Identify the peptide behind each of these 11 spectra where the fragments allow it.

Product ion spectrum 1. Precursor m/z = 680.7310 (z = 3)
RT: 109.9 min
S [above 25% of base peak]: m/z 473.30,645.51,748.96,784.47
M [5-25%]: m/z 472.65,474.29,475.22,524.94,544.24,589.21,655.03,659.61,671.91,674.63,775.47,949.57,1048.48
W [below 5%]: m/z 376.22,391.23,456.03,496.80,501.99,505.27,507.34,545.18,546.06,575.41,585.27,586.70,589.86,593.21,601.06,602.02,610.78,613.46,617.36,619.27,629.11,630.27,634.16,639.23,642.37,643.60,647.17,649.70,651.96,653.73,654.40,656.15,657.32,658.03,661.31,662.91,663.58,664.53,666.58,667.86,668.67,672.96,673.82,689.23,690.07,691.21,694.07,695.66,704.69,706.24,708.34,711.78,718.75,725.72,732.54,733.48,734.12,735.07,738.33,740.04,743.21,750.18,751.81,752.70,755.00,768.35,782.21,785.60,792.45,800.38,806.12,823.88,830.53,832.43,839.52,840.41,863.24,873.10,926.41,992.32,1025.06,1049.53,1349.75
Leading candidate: [TMT6plex]-ELLGPPLVEN[Deamidated]GFAPK[TMT6plex] (98%)
Molecular formula: C90[13C]8H156N18[15N]2O26
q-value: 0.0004
Measured neutral mass: 2039.171 Da
Ions assigned:
784.47: b13(2+)
473.30: y2
748.96: b12(2+)
544.24: y3
775.47: b13-H2O(2+)
524.94: b8(2+)
1048.48: b8
474.29: y2 isotope
949.57: b7
376.22: y1
642.37: b4
545.18: y3 isotope
585.27: b3
496.80: y7(2+)
1049.53: b8 isotope

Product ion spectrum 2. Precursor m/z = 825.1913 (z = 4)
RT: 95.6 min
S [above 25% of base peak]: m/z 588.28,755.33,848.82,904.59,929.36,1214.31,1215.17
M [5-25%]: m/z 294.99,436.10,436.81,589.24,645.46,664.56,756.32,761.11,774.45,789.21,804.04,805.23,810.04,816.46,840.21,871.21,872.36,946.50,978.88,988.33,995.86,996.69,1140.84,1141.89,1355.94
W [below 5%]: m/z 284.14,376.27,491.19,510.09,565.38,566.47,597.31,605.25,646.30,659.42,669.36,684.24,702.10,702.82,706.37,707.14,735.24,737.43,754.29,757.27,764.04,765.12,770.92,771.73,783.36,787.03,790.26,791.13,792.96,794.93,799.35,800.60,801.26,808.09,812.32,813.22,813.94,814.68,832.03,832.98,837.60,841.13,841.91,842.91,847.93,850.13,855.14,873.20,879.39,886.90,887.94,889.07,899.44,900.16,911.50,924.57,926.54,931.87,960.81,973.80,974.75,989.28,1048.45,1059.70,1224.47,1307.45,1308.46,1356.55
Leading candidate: [TMT6plex]-VEILAPPN[Deamidated]GSVPGDRITFDAFPGEPDK[TMT6plex] (75%)
Measured neutral mass: 3296.736 Da
Ions assigned:
848.82: y22(3+)
1214.31: b21(2+)
588.28: y3
755.33: b5
774.45: y5
436.10: y6(2+)
1140.84: b20(2+)
756.32: b5 isotope
871.21: y6
589.24: y3 isotope
664.56: y16(3+)
376.27: y1
684.24: b4
491.19: y2

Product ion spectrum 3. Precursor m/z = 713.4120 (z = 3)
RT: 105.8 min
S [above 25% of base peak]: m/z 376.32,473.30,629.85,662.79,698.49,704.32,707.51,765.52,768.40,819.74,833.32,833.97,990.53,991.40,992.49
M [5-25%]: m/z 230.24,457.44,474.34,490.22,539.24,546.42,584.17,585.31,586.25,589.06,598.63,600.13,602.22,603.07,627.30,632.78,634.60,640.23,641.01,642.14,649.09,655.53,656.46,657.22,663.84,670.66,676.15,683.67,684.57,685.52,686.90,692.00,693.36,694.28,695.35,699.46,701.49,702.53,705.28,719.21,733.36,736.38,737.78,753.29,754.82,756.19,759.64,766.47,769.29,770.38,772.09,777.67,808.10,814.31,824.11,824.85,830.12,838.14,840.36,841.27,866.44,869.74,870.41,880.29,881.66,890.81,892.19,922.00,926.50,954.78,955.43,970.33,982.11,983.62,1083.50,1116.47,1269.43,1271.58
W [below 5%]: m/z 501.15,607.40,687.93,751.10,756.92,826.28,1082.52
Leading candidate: [TMT6plex]-GLTVVQAFQELVEPK[TMT6plex] with a sodium ion in place of a proton (+21.982 Da); the site is not settled (90%)
Measured neutral mass: 2137.214 Da
Ions assigned:
833.32: b13(2+)
819.74: y12(2+)
662.79: b10(2+)
473.30: y2
707.51: prec-H2O(3+)
376.32: y1
656.46: y9(2+)
814.31: y5
719.21: b11(2+)
600.13: b4
869.74: y13(2+)
701.49: y4
585.31: y3-NH3
602.22: y3
474.34: y2 isotope
702.53: y4 isotope
926.50: y14(2+)
584.17: y3-H2O
501.15: b3

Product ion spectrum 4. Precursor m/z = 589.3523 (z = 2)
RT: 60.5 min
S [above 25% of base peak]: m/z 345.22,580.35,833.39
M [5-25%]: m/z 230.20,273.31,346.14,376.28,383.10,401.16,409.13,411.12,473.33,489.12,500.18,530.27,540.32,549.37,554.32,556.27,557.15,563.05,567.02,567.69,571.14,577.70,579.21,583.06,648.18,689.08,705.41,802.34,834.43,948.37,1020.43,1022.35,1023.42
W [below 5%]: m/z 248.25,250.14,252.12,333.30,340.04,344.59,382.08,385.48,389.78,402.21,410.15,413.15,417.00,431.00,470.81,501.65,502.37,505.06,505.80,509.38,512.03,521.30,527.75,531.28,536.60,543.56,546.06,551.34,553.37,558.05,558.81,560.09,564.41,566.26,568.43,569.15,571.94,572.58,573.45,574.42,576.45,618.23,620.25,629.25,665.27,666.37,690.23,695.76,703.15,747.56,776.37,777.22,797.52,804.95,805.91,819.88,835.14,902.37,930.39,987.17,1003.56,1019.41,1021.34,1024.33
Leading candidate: [TMT6plex]-N[Deamidated]GFVGPK[TMT6plex] (98%)
Molecular formula: C49[13C]8H90N10[15N]2O14
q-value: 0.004
Measured neutral mass: 1176.690 Da
Ions assigned:
833.39: y6
345.22: b1
580.35: prec-H2O(2+)
376.28: y1
802.34: b6
530.27: y3
834.43: y6 isotope
648.18: b4
549.37: b3
473.33: y2
705.41: b5
776.37: y5
521.30: a3
777.22: y5 isotope

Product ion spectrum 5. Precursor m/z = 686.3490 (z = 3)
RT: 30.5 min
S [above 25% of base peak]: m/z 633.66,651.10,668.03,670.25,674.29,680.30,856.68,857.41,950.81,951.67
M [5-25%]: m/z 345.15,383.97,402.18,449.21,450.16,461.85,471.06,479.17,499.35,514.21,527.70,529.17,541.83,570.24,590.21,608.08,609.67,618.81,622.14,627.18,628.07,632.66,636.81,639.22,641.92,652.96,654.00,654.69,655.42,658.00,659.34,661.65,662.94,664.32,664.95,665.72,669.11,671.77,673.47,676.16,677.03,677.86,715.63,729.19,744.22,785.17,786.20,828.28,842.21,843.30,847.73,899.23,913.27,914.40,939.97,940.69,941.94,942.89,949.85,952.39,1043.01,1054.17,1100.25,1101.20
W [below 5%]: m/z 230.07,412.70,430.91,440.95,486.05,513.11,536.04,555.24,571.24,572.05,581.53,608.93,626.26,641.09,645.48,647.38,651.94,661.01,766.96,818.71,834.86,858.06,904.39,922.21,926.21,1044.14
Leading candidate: [TMT6plex]-DGPAGGTGGSGGPGGSLGSR[Methyl]GR (75%)
Measured neutral mass: 2056.025 Da
Ions assigned:
856.68: y21(2+)
680.30: prec-H2O(3+)
345.15: b1
1100.25: b12
479.17: y10(2+)
828.28: y20(2+) or b19(2+)
570.24: b4
744.22: y18(2+)
627.18: b5
941.94: b21(2+)
659.34: y6
636.81: y15(2+)
529.17: y5-NH3
913.27: b20(2+)
899.23: b9
402.18: y3 or b2
471.06: a3 or y4-H2O
715.63: y17(2+)
1101.20: b12 isotope
571.24: b4 isotope

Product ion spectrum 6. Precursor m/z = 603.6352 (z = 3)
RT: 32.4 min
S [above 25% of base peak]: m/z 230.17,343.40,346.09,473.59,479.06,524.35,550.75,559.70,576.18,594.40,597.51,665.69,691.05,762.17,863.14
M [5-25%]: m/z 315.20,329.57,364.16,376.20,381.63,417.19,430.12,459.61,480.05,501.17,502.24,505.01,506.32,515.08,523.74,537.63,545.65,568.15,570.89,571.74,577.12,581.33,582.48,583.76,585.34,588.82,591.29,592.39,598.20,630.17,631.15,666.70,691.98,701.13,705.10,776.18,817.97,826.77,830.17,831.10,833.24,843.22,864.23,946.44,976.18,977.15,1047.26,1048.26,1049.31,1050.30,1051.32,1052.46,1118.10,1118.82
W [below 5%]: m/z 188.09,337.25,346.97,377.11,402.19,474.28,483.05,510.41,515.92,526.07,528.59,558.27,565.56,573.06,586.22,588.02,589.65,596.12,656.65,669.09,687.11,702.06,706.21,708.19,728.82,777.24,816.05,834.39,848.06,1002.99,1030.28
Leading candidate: [TMT6plex]-RGNEFLTAPN[Deamidated]GSC[Carbamidomethyl]R (98%)
Molecular formula: C72[13C]4H122N23[15N]O25S
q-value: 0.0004
Measured neutral mass: 1807.884 Da
Ions assigned:
559.70: b8(2+)
665.69: b10(2+)
691.05: y6
863.14: y8
479.06: y4
594.40: y5
524.35: b7(2+)
597.51: prec-H2O(3+)
473.59: b6(2+)
550.75: b8-H2O(2+)
343.40: b4(2+)
576.18: y5-H2O
346.09: y6(2+)
762.17: y7
864.23: y8 isotope
417.19: b5(2+)
691.98: y6 isotope
976.18: y9
833.24: b5
817.97: b13(2+)
946.44: b6
480.05: y4 isotope
977.15: y9 isotope
381.63: y7(2+)
834.39: b5 isotope

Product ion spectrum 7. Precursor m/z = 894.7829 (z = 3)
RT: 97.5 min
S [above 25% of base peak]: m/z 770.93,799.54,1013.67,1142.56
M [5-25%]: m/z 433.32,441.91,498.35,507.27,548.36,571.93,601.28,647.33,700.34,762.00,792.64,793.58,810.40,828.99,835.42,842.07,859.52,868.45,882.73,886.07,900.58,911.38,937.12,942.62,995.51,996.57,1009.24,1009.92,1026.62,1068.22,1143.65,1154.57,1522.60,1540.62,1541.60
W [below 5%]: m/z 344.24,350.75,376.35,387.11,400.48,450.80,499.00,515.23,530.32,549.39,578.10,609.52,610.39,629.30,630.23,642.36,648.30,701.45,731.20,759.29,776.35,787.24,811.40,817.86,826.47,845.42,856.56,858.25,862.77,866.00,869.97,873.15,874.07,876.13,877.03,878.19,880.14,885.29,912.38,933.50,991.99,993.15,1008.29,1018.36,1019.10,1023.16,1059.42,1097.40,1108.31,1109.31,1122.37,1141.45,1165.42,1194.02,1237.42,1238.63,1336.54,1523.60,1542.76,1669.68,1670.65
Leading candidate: [TMT6plex]-GGGEAVVTLEPC[Carbamidomethyl]EGADTYVN[Deamidated]GK[TMT6plex] (99%)
Molecular formula: C109[13C]8H186N26[15N]2O41S
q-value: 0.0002
Measured neutral mass: 2681.327 Da
Ions assigned:
770.93: y12(2+)
1142.56: b10
1013.67: b9
799.54: b7
647.33: y4
548.36: y3
1540.62: y12
1143.65: b10 isotope
1068.22: b19(2+) or y18-H2O(2+)
762.00: y12-H2O(2+)
937.12: b17(2+)
571.93: b10(2+)
1009.92: b18-H2O(2+) or b18-NH3(2+)
996.57: b9-NH3
700.34: b6
1154.57: y9
793.58: b14(2+)
1026.62: y7
835.42: y13(2+)
810.40: y5
433.32: y2
942.62: y15(2+)
995.51: b9-H2O
828.99: b15(2+)
1541.60: y12 isotope
900.58: b8
601.28: b5
911.38: y6
1018.36: b18(2+)
376.35: y1
648.30: y4 isotope
1669.68: y13
1097.40: y8
991.99: y16(2+)
1141.45: y19(2+)
1670.65: y13 isotope
629.30: y4-H2O
344.24: b2
811.40: y5 isotope
701.45: b6 isotope
912.38: y6 isotope

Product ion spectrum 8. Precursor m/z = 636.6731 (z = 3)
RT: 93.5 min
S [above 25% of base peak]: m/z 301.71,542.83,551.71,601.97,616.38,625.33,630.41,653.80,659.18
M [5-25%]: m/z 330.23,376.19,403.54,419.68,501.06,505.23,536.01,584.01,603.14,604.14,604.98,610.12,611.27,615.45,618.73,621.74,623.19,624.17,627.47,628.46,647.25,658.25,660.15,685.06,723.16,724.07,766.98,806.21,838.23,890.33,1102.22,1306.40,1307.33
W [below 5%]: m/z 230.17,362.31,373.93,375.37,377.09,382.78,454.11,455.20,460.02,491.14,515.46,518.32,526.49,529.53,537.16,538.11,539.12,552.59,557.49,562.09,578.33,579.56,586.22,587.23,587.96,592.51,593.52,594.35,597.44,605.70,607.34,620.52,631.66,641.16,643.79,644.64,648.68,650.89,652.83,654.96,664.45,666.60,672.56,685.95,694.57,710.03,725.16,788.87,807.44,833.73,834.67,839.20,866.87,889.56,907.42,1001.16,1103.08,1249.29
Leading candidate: [TMT6plex]-H[Carbamidomethyl]LWDYTFGPEK[TMT6plex] (70%)
Measured neutral mass: 1906.997 Da
Ions assigned:
653.80: b8(2+)
601.97: y3
616.38: b7-H2O(2+)
625.33: b7(2+)
659.18: y4
551.71: b6(2+)
542.83: b6-H2O(2+)
301.71: y3(2+)
376.19: y1
603.14: y3 isotope
766.98: b10(2+)
806.21: y5
330.23: y4(2+)
403.54: y5(2+)
584.01: y8-H2O(2+) or y3-H2O
501.06: b5(2+)
1306.40: b8
660.15: y4 isotope
890.33: y6-NH3
505.23: y2
723.16: b3
1102.22: b6
838.23: b4
1307.33: b8 isotope
377.09: y1 isotope
1103.08: b6 isotope
454.11: y6(2+)
1249.29: b7
1001.16: b5
839.20: b4 isotope
641.16: y4-H2O
907.42: y6

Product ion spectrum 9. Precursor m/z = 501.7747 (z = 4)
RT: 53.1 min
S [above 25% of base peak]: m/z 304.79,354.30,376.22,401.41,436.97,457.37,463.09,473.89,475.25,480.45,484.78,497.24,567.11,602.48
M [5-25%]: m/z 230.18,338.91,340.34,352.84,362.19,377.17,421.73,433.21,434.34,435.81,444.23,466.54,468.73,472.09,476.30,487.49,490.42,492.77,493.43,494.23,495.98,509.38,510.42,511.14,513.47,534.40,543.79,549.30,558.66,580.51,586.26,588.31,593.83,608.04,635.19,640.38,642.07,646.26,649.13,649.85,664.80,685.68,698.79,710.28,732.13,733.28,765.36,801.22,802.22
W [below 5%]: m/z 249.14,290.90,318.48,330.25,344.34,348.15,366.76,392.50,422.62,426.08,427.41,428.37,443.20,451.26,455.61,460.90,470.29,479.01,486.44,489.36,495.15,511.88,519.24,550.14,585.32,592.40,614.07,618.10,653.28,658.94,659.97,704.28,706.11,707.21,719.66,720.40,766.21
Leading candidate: [TMT6plex]-LHQVYFDAPS[Dehydrated]C[Carbamidomethyl]VK[TMT6plex] (85%)
Molecular formula: C87[13C]8H144N20[15N]2O23S
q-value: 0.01
Measured neutral mass: 2003.070 Da
Ions assigned:
567.11: b7(2+)
602.48: b8(2+)
376.22: y1
480.45: b2
401.41: y5(2+)
457.37: y2-H2O
304.79: b3(2+)
354.30: b4(2+)
475.25: y2
436.97: y6(2+)
497.24: prec-H2O(4+)
435.81: b5(2+)
352.84: y4(2+)
377.17: y1 isotope
801.22: y5
698.79: y10(2+)
476.30: y2 isotope
802.22: y5 isotope
704.28: y4

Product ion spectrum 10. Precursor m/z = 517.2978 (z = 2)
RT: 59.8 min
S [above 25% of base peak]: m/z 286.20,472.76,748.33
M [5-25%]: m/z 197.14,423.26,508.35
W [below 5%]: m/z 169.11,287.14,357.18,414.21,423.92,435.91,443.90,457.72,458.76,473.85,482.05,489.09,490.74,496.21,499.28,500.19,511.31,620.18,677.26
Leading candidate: [TMT6plex]-YNLGAPVA (70%)
Measured neutral mass: 1032.581 Da
Ions assigned:
748.33: b5
286.20: y3
508.35: prec-H2O(2+)

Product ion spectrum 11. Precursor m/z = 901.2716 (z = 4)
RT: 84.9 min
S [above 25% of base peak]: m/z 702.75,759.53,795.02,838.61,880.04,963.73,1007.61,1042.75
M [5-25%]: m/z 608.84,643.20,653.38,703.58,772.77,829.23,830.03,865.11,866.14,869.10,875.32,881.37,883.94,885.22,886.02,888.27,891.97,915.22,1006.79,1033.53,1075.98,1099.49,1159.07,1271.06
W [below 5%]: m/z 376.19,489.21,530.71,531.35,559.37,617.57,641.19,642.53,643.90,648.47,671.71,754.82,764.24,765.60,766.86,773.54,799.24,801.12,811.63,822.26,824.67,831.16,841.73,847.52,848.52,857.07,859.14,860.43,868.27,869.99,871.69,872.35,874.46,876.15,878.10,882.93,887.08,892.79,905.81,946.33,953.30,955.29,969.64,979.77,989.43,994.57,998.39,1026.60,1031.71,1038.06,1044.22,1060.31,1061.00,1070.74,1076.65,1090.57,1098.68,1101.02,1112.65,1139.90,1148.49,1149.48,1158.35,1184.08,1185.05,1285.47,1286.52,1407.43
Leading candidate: [TMT6plex]-QHTPNLQSVAVLASPWK[TMT6plex]PQPAGAFQLK[TMT6plex] as its M+1 isotope (99%)
Molecular formula: C158[13C]12H269N40[15N]3O42
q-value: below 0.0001
Measured neutral mass: 3601.057 Da (M+1 peak)
Ions assigned:
963.73: y7 or y13(2+)
838.61: b14(2+)
795.02: b13(2+)
759.53: b12(2+)
1042.75: y15(2+)
702.75: b11(2+)
1006.79: y14(2+)
653.38: b10(2+)
608.84: b9-H2O(2+)
1099.49: y16(2+)
376.19: y1
489.21: y2

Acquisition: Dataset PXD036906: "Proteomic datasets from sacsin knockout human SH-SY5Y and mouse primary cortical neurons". The sample is from Mus musculus. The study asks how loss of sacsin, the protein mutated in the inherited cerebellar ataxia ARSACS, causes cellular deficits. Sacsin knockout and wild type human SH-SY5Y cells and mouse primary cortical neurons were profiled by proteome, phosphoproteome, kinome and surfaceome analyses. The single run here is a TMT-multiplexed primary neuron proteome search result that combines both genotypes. Digested with trypsin. Fragmentation mode: CID. Fragment m/z values are accurate only to about 0.5.